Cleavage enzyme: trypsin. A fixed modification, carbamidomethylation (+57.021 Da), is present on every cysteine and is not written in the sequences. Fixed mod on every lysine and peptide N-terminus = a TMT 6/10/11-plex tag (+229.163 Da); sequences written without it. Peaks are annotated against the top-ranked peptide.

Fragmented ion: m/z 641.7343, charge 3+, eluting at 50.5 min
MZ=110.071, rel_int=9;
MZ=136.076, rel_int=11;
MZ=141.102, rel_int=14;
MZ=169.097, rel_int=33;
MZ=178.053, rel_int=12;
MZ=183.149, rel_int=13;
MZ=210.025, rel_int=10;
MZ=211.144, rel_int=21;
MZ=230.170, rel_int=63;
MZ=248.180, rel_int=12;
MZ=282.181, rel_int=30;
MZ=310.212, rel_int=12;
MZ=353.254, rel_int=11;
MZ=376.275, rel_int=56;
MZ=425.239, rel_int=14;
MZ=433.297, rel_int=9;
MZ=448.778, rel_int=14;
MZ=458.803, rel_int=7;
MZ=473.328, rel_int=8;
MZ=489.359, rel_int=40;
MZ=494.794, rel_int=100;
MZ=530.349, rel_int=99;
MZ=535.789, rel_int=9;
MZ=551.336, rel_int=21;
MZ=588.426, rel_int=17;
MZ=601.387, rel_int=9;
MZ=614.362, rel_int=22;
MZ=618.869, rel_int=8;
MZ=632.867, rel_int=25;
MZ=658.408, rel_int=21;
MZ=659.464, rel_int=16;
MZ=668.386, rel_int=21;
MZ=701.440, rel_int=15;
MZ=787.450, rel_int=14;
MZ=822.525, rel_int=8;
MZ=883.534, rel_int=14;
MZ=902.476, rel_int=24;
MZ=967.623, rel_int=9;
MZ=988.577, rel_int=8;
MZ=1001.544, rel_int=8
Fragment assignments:
mz,ion
376.275,y1 +K
489.359,y2 +L
588.426,y3 +V
659.464,y4 +A
822.525,y5 +Y
988.577,b5
494.794,b5++
551.336,b6++ +L
632.867,b7++ +Y
668.386,b8++ +A
136.076,Imm-Y
230.170,cleaved tag
Sequence: KQTGDLYAVLK
Probability: 0.99
Theoretical neutral mass: 1922.1809 Da; Precursor error: +0.1 ppm; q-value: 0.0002; Precursor neutral mass: 1922.181 Da